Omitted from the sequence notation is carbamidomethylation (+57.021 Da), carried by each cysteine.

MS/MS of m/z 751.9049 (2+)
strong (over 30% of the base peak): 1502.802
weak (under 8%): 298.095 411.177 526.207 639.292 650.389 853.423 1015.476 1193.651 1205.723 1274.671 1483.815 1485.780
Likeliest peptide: CHLDIK[hydroxyisobutyryl]YILNK - possible, 40%
Observed mass: 1501.795 Da
Assignments:
| m/z | ion |
|---|---|
| 650.389 | y5 |
| 1205.723 | y9 |
| 298.095 | b2 +CH |
| 411.177 | b3 +L |
| 526.207 | b4 +D |
| 639.292 | b5 +I |
| 853.423 | b6 +K[hydroxyisobutyryl] |
| 1502.802 | prec |

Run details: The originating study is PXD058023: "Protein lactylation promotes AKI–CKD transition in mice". Derived from Mus musculus. The protease used was trypsin. For these measurements the instrument was timsTOF Pro. Fragments with a clear isotope pattern were recalculated as singly charged ions.